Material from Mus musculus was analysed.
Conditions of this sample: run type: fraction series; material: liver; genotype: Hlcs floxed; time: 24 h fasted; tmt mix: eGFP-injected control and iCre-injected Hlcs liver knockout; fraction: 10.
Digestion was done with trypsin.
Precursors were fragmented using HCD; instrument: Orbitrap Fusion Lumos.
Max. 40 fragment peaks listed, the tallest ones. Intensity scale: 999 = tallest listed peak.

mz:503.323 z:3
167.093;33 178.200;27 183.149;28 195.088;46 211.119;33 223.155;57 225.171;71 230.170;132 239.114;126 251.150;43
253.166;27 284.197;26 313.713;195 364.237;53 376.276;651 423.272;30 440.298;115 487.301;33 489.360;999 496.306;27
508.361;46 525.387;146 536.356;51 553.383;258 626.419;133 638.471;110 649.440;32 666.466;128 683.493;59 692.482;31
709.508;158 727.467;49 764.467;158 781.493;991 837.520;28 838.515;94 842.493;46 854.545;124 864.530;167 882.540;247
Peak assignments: 376.276 = y1, 489.360 = y2, 626.419 = y3, 313.713 = y3²⁺, 727.467 = y4, 364.237 = y4²⁺, 842.493 = y5, 440.298 = b4, 553.383 = b5, 666.466 = b6, 781.493 = b7, 882.540 = b8, 253.166 = b2-NH3, 423.272 = b4-NH3, 536.356 = b5-NH3, 649.440 = b6-NH3, 764.467 = b7-NH3, 864.530 = b8-H2O, 525.387 = a5, 638.471 = a6, 854.545 = a8, 211.119 = internal TH-CO, 223.155 = internal HL-CO, 239.114 = internal TH, 251.150 = internal HL, 284.197 = internal ILG, 230.170 = whole tag
Ranked matches:
  RILGLLDTHLK(tmt)	almost certain, 99%
Formula: C66[13C]4H123N18[15N]O17
Share of listed intensity explained: 88%
Bonds covered: 7 of 10
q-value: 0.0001
From protein: Elongation factor 1-gamma (Eef1g, Q9D8N0)
Residues: 137-147
Neutral mass: 1506.947 Da